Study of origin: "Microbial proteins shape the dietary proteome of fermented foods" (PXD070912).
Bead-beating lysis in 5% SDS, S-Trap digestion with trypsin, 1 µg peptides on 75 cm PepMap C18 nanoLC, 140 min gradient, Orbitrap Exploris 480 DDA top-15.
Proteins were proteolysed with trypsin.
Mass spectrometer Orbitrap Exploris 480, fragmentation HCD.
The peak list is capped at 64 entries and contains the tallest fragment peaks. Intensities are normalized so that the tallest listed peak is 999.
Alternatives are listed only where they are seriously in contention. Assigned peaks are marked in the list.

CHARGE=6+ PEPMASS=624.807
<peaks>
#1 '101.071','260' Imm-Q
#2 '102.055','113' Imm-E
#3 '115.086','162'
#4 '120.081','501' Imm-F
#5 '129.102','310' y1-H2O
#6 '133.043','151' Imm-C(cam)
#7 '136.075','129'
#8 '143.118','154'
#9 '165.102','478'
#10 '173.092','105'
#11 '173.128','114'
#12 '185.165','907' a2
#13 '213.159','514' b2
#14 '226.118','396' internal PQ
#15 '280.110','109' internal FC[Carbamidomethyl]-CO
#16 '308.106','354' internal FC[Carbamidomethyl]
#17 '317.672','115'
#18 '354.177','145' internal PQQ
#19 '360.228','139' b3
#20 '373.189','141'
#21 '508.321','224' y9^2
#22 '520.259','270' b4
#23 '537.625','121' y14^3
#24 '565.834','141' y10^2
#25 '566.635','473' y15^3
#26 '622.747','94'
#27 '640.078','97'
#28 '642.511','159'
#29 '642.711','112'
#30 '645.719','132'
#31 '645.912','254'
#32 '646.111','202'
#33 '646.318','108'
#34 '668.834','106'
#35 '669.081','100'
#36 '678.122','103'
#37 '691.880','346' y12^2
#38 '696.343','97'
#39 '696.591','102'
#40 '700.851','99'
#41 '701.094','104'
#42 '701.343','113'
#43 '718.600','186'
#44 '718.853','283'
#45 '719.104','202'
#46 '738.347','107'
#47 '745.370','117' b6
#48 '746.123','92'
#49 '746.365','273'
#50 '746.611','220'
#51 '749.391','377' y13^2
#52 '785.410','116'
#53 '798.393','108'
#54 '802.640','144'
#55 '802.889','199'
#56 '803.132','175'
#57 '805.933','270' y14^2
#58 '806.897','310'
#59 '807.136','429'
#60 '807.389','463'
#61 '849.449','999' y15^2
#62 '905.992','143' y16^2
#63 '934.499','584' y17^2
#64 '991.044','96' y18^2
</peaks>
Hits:
  LVFC[Carbamidomethyl]PQQAEDDKC[Carbamidomethyl]GDIGISIDHDDGTRRLVVSK (confidence 90%)
Mods: carbamidomethylation on C4 and carbamidomethylation on C13
Chemical formula: C157H255N47O55S2